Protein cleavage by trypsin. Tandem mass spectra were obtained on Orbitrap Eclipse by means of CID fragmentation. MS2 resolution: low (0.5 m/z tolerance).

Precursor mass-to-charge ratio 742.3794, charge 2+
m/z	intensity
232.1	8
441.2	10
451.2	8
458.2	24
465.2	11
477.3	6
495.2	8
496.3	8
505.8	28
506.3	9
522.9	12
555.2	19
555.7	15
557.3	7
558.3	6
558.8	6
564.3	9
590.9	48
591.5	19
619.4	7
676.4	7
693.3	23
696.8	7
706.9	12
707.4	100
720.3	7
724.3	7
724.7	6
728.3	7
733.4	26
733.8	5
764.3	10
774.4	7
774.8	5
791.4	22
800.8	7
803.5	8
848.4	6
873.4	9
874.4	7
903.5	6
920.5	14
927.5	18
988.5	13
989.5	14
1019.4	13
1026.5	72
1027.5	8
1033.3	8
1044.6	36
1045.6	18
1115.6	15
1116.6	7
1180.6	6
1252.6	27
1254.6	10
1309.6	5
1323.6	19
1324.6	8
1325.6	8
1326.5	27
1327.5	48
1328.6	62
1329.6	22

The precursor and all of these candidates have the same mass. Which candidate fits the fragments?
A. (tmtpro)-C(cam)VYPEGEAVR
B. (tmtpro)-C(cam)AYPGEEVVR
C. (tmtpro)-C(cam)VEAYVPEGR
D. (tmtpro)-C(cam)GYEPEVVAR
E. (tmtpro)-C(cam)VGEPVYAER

Candidate C, (tmtpro)-C(cam)VEAYVPEGR. Count of matched b and y ions: 5 for A, 3 for B, 15 for C, 3 for D and 6 for E.

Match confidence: 99%
Annotation: {"232.1": "y2 +GR", "458.2": "y4 +PE", "557.3": "y5 +V", "720.3": "y6 +Y", "791.4": "y7 +A", "920.5": "y8 +E", "1019.4": "y9 +V", "465.2": "b1 +(tmtpro)-C(cam)", "564.3": "b2 +V", "693.3": "b3 +E", "764.3": "b4 +A", "927.5": "b5 +Y", "1026.5": "b6 +V", "1252.6": "b8 +PE", "1309.6": "b9 +G", "441.2": "y4-17", "774.4": "y7-17", "903.5": "y8-17", "733.4": "prec-18^2+", "1027.5": "b6 M+1"}